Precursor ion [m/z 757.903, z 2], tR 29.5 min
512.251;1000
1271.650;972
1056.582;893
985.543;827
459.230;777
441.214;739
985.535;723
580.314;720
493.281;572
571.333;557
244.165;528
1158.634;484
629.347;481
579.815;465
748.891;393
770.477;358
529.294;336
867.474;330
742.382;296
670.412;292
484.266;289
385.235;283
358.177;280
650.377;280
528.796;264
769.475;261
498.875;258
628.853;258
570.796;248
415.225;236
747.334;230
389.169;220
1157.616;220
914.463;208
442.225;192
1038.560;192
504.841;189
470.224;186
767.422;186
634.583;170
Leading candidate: [Gln->pyro-Glu]-QFVTATDVVRGNPK
Posterior probability: 99%
Modified residues: cyclisation to pyroglutamate on the N-terminus; Formula: C67H107N19O21; Theoretical neutral mass: 1513.7889 Da; Matched intensity: 67%; Cleavages seen: 10 of 13; Residues the ladder does not order: Q1-F2, T6-D7, P13-K14
Peak identities: 244.165: y2, 415.225: y4, 571.333: y5, 670.412: y6, 769.475: y7, 385.235: y7 2+, 985.543: y9, 493.281: y9 2+, 1056.582: y10, 528.796: y10 2+, 628.853: y12 2+, 358.177: b3, 459.230: b4, 1157.616: b11, 1271.650: b12, 867.474: y8-NH3, 484.266: y9-H2O 2+, 1038.560: y10-H2O, 441.214: b4-H2O, 512.251: b5-H2O, 570.796: b11-NH3 2+, 748.891: parent-H2O 2+, 389.169: int(TATD), 529.294: y10 2+ M+1

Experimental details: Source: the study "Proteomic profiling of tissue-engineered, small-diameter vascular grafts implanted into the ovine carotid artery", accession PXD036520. This sample is of Ovis aries origin. Proteins were subjected to digestion with trypsin. MS instrument: timsTOF Pro.